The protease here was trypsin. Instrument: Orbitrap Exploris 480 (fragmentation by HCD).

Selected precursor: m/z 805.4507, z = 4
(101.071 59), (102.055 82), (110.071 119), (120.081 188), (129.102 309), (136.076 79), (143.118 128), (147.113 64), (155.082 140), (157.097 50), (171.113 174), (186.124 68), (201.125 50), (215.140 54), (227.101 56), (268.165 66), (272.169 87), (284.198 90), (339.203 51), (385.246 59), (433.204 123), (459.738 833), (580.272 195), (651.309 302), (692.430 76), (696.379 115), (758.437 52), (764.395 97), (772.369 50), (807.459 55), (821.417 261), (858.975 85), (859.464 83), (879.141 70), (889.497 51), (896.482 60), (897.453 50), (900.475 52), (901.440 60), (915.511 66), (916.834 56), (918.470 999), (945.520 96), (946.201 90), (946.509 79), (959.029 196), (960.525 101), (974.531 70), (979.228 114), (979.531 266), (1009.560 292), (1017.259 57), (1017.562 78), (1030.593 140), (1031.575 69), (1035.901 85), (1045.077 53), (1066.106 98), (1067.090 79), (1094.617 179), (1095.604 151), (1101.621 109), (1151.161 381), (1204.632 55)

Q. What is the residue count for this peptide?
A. 30 residues.

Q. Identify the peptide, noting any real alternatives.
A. LGLTSLNLCDKLLERYKVAAVPGIAFGNDK
Estimated confidence: 99%
Next best: none close

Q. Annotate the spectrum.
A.
mz,ion
102.055,immonium E
120.081,immonium F
129.102,y1-H2O
136.076,immonium Y
143.118,a2
147.113,y1
155.082,internal PG
171.113,b2
201.125,internal SL
215.140,internal LT
268.165,internal AVP
284.198,b3
339.203,internal AAVP
385.246,b4
433.204,y4
459.738,y9++
580.272,y5
651.309,y6
764.395,y7
821.417,y8
901.440,y9-NH3
915.511,b9
918.470,y9
945.520,y26+++
974.531,y18++
1030.593,b18++
1035.901,y29+++
1066.106,b19++
1101.621,b20++
1151.161,b21++

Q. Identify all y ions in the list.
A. y1, y4, y5, y6, y7, y8, y9, y18, y26 and y29.